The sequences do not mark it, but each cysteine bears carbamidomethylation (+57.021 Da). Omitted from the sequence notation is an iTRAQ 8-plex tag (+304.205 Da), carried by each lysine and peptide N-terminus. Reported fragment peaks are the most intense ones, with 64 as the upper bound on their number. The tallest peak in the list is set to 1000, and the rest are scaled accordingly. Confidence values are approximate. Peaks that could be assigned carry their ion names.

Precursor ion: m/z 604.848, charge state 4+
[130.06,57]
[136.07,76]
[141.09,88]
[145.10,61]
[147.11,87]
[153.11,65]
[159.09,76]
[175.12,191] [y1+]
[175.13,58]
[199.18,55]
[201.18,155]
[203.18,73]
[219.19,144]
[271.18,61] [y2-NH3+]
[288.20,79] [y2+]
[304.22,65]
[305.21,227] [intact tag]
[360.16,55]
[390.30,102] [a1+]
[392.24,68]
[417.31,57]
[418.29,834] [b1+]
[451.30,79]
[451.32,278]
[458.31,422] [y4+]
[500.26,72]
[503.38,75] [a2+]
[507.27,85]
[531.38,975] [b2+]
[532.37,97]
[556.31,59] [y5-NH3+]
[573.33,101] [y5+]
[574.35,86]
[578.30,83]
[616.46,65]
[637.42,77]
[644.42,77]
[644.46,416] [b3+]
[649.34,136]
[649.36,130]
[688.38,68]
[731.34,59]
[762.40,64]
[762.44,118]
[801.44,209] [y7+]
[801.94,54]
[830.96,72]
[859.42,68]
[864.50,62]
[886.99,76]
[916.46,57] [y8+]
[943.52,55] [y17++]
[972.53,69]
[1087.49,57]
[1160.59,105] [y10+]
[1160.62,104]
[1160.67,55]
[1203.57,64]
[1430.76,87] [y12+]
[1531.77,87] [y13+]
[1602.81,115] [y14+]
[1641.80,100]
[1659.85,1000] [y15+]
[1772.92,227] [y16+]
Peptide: ILILGATNRPFDLDDAVIR
Reliability: 99%
Monoisotopic mass: 2415.3792 Da | Intensity explained: 60% | Backbone bonds with an ion: 14 of 18 | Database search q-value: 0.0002

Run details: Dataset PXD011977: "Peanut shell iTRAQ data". Sample species: Arachis hypogaea. Sample conditions: run type: fraction series; material: shell; extract: high-pH reversed-phase peptide fraction; itraq channels: mixed treatment conditions. Protein digestion was performed with trypsin. Acquired on TripleTOF 5600.